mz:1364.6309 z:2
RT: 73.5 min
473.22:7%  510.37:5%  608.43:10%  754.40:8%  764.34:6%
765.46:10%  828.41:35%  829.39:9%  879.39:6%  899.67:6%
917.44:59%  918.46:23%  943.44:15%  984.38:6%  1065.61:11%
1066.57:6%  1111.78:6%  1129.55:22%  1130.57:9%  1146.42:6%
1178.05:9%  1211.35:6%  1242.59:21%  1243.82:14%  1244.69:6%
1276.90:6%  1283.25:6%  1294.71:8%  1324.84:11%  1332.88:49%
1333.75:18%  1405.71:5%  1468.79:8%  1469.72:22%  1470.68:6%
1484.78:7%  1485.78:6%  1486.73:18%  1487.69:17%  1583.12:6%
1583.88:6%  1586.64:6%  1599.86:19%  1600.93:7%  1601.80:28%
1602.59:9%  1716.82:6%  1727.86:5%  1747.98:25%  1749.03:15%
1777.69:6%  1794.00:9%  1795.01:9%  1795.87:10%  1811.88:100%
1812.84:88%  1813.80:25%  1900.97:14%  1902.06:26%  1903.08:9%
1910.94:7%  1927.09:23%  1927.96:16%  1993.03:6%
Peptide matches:
1) YPIVSIEDPLDQNDWDGYVNM[Oxidation]TK (99%)
Modifications: oxidation on M21 | Chemical formula: C121H178N28O42S | Theoretical neutral mass: 2727.2374 Da | Error: +3.6 ppm | Intensity explained: 64% | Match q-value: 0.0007 | Measured neutral mass: 2727.247 Da | Order not shown by the fragments: P2-I3, S5-E7, P9-L10, Q12-N13, G17-Y18, V19-K23
Peak annotations:
473.22:7%(b4)  510.37:5%(none)  608.43:10%(y5)  754.40:8%(y6-NH3)  764.34:6%(none)
765.46:10%(none)  828.41:35%(y7)  829.39:9%(y7 isotope)  879.39:6%(none)  899.67:6%(b8-H2O)
917.44:59%(b8)  918.46:23%(b8 isotope)  943.44:15%(y8)  984.38:6%(none)  1065.61:11%(none)
1066.57:6%(none)  1111.78:6%(none)  1129.55:22%(y9)  1130.57:9%(y9 isotope)  1146.42:6%(none)
1178.05:9%(y20++)  1211.35:6%(none)  1242.59:21%(b11)  1243.82:14%(none)  1244.69:6%(none)
1276.90:6%(none)  1283.25:6%(y22++)  1294.71:8%(none)  1324.84:11%(none)  1332.88:49%(none)
1333.75:18%(none)  1405.71:5%(none)  1468.79:8%(y12-H2O)  1469.72:22%(y12-NH3)  1470.68:6%(y12-NH3 isotope)
1484.78:7%(b13)  1485.78:6%(b13 isotope)  1486.73:18%(y12)  1487.69:17%(y12 isotope)  1583.12:6%(none)
1583.88:6%(none)  1586.64:6%(none)  1599.86:19%(b14)  1600.93:7%(b14 isotope)  1601.80:28%(y13)
1602.59:9%(none)  1716.82:6%(none)  1727.86:5%(none)  1747.98:25%(none)  1749.03:15%(none)
1777.69:6%(none)  1794.00:9%(y15-H2O)  1795.01:9%(y15-H2O isotope)  1795.87:10%(none)  1811.88:100%(y15)
1812.84:88%(y15 isotope)  1813.80:25%(none)  1900.97:14%(b16)  1902.06:26%(none)  1903.08:9%(none)
1910.94:7%(none)  1927.09:23%(y16)  1927.96:16%(y16 isotope)  1993.03:6%(none)

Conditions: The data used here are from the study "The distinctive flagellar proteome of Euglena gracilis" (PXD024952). Species sampled: Euglena gracilis. Experimental condition: strain: Z1; medium: Hutner's medium; material: flagellar fraction. Proteins were digested with trypsin. Acquired on LTQ Orbitrap Velos with CID. Fragment masses are of low resolution, good to about 0.5 m/z.